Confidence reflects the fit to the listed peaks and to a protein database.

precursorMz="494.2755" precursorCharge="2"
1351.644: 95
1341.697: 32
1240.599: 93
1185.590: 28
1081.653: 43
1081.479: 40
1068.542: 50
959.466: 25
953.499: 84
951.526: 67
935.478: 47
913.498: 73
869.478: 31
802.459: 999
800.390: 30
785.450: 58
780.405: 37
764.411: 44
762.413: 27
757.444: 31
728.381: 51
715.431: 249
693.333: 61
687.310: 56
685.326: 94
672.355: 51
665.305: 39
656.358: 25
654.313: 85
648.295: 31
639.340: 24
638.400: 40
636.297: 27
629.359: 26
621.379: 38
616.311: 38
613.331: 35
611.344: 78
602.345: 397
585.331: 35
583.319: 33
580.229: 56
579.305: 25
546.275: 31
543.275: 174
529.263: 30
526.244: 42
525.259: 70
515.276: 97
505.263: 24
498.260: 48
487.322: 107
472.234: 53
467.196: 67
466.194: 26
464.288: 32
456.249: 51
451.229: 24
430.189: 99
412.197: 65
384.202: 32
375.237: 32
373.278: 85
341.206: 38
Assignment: GQSLDNLIK
How sure: confident
Modifications: none
Chemical formula: C42H74N12O15
Monoisotopic mass: 986.5397 Da
Matched intensity: 42%
Backbone bonds with an ion: 5 of 8
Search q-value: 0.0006
From protein: Sciellin (SCEL, O95171)
Residues: 387-395
Peak assignments:
1351.644: 95 (?)
1341.697: 32 (?)
1240.599: 93 (?)
1185.590: 28 (?)
1081.653: 43 (?)
1081.479: 40 (?)
1068.542: 50 (?)
959.466: 25 (?)
953.499: 84 (?)
951.526: 67 (?)
935.478: 47 (?)
913.498: 73 (y8-NH3)
869.478: 31 (?)
802.459: 999 (y7)
800.390: 30 (?)
785.450: 58 (?)
780.405: 37 (?)
764.411: 44 (?)
762.413: 27 (?)
757.444: 31 (?)
728.381: 51 (?)
715.431: 249 (y6)
693.333: 61 (?)
687.310: 56 (?)
685.326: 94 (?)
672.355: 51 (?)
665.305: 39 (?)
656.358: 25 (?)
654.313: 85 (?)
648.295: 31 (?)
639.340: 24 (?)
638.400: 40 (?)
636.297: 27 (?)
629.359: 26 (?)
621.379: 38 (?)
616.311: 38 (?)
613.331: 35 (?)
611.344: 78 (?)
602.345: 397 (y5)
585.331: 35 (?)
583.319: 33 (?)
580.229: 56 (?)
579.305: 25 (?)
546.275: 31 (?)
543.275: 174 (?)
529.263: 30 (?)
526.244: 42 (?)
525.259: 70 (?)
515.276: 97 (?)
505.263: 24 (?)
498.260: 48 (?)
487.322: 107 (y4)
472.234: 53 (?)
467.196: 67 (?)
466.194: 26 (?)
464.288: 32 (?)
456.249: 51 (?)
451.229: 24 (?)
430.189: 99 (internal-SLDN)
412.197: 65 (?)
384.202: 32 (?)
375.237: 32 (?)
373.278: 85 (y3)
341.206: 38 (?)

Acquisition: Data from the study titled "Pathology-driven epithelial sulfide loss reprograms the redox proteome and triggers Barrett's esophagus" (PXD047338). Origin (species): Homo sapiens. Sample details: material: esophageal biopsy. Digest: trypsin. Instrument: timsTOF Pro 2.